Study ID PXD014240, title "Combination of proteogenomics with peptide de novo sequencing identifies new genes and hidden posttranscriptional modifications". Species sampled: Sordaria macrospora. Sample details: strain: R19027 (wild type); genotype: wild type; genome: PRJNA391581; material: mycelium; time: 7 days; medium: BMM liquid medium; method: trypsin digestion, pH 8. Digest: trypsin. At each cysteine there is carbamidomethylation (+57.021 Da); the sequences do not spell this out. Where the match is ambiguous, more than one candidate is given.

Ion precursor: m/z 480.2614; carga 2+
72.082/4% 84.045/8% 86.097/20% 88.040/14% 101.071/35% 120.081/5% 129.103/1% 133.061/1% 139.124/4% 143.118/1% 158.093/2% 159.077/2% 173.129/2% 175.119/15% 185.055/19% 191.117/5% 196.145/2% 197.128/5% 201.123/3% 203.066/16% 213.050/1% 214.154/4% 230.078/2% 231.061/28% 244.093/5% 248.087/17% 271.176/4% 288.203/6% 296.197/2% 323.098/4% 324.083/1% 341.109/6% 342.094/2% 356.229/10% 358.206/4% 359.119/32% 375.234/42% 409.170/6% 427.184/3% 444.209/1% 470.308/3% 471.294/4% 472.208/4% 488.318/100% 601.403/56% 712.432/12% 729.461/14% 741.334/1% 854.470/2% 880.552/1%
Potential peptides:
* DDQILSLR: confident, 99%
Monoisotopic mass: 958.5084 Da
Bond coverage: 6 of 7
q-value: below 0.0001
From protein: Actin-related protein 8 (SMACR_07086, A0A8S8ZLG7)
Residues: 46-53
Taxon: Sordaria macrospora
Stretches of unproven order: none
Peak labels:
- immonium Q-NH3, 84.045
- immonium L/I, 86.097
- a1, 88.040
- immonium Q, 101.071
- y1-NH3, 158.093
- internal LS-CO, 173.129
- y1, 175.119
- internal LS, 201.123
- a2, 203.066
- b2-H2O, 213.050
- b2, 231.061
- internal DQ, 244.093
- y2-NH3, 271.176
- y2, 288.203
- b3-H2O, 341.109
- b3-NH3, 342.094
- y6-H2O++, 356.229
- y3-NH3, 358.206
- b3, 359.119
- y3, 375.234
- a4, 444.209
- y4-H2O, 470.308
- y4-NH3, 471.294
- b4, 472.208
- y4, 488.318
- y5, 601.403
- y6-NH3, 712.432
- y6, 729.461